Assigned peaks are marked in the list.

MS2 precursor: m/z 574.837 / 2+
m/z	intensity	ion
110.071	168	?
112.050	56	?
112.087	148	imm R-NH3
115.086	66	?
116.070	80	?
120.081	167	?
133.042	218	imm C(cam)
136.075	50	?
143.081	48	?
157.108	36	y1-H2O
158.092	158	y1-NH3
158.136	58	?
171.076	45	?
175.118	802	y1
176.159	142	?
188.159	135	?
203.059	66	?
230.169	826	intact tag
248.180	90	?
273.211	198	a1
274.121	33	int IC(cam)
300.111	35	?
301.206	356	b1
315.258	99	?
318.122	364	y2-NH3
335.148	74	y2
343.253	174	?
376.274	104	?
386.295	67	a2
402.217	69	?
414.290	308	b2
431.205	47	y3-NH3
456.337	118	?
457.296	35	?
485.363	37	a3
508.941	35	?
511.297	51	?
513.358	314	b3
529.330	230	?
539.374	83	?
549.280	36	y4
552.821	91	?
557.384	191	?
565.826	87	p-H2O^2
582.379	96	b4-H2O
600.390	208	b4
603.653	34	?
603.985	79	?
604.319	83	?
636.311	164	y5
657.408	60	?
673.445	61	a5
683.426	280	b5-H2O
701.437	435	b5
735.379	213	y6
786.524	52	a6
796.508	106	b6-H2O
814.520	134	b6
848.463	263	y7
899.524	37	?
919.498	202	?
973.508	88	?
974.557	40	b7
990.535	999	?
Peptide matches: {"(tmt)-ALVSTIC(cam)R": "99%"}
Molecular formula: C46[13C]4H90N13[15N]O14S | Calculated mass: 1147.6586 Da | Intensity explained: 60% | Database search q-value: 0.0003 | Neutral mass: 1147.659 Da | Residues whose order the peaks leave open: none

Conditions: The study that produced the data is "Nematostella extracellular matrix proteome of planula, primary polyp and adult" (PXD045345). The sample derives from Nematostella vectensis. Sample conditions: material: decellularized mesoglea (extracellular matrix). The digesting enzyme was trypsin. Instrument = Q Exactive.